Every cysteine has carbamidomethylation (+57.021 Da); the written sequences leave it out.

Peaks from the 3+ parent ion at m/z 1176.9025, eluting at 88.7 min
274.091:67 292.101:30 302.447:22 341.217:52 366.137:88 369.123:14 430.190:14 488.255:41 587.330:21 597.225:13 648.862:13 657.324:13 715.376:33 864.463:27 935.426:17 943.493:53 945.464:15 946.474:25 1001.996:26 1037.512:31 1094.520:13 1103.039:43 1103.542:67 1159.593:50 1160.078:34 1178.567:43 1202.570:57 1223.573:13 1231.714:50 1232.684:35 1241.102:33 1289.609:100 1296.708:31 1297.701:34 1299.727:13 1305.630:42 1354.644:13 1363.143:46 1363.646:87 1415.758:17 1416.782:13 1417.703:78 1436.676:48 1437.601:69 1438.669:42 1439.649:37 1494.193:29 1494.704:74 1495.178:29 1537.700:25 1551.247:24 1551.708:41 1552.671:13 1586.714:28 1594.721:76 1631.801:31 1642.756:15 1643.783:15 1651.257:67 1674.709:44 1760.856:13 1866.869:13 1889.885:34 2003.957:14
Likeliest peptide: VQLSNDFDEYIMAIEQ(deam)TIKSGSDEVQVGQQR (near certain, 98%)
Molecular formula: C150H238N40O56S | Error: +3.7 ppm | Protein: Complement C3 (C3, P01024) | Protein positions: 1552-1582 | Organism: Homo sapiens | Neutral mass: 3527.686 Da | Residues whose order the peaks leave open: V1-Q2, T17-I18, G21-D23, E24-V25, G28-R31
Ions assigned: 1289.609: y_12 | 1363.646: y_24 2+ M+1 | 1417.703: y_13 | 1594.721: y_28 2+ | 1494.704: y_26 2+ M+1 | 1437.601: b_12-H2O | 1103.542: y_20 2+ M+1 | 1651.257: y_29 2+ | 1202.570: y_11 | 943.493: y_8 | 341.217: b_3 | 1159.593: y_21 2+ | 1436.676: y_25 2+ | 1363.143: y_24 2+ | 1103.039: y_20 2+ | 1305.630: y_23 2+ | 488.255: y_4 | 1889.885: y_17 | 1241.102: y_22 2+ | 715.376: y_6 | 1631.801: y_15 | 1037.512: y_19 2+ | 1494.193: y_26 2+ | 1001.996: y_18 2+ | 1551.247: y_27 2+ | 587.330: y_5 | 1642.756: y_29-NH3 2+ | 945.464: y_17 2+ | 430.190: internal LSND | 657.324: b_6 | 1354.644: y_24-NH3 2+ | 1094.520: y_20-NH3 2+ | 1760.856: y_16

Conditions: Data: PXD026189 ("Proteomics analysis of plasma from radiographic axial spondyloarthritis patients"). The sample under study is from Homo sapiens. Sample conditions: material: depleted plasma; time: baseline; treatment: none (pre-treatment); clinical group: axial spondyloarthritis, responder. The peptides come from proteins digested with trypsin. Note that the instrument was Q Exactive HF.